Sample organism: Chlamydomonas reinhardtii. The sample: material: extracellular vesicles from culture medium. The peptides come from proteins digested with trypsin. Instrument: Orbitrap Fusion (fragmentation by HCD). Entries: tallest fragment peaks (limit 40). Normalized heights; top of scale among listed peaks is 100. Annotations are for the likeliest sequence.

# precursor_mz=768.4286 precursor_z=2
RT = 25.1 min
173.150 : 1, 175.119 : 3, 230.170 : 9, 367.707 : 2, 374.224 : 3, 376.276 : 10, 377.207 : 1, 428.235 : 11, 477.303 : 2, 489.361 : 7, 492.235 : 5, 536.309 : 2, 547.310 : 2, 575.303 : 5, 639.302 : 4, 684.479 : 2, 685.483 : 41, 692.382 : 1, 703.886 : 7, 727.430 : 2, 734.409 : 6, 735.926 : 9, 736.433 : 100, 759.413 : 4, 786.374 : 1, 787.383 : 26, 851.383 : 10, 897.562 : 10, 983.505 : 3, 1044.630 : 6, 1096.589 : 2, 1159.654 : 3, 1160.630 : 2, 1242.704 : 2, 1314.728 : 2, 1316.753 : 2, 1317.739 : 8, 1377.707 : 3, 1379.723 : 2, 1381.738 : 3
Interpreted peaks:
* 376.276 = y1
* 489.361 = y2
* 685.483 = y4
* 897.562 = y6
* 1044.630 = y7
* 1159.654 = y8
* 377.207 = b1
* 492.235 = b2
* 639.302 = b3
* 851.383 = b5
* 428.235 = b2-CH4SO
* 575.303 = b3-CH4SO
* 787.383 = b5-CH4SO
* 983.505 = b7-CH4SO
* 1096.589 = b8-CH4SO
* 736.433 = prec-CH4SO^2
* 230.170 = cleaved tag
Proposed peptide: [TMT6plex]-M[Oxidation]DFPDPVIK[TMT6plex] (prob. 99%)
Modified residues: a TMT 6/10/11-plex tag on the N-terminus, oxidation on M1 and a TMT 6/10/11-plex tag on K9
Mass error: -2.9 ppm
Source protein: Elongation factor G, chloroplastic (CHLRE_02g076250v5, A0A2K3E076)
Protein positions: 480-488
Species: Chlamydomonas reinhardtii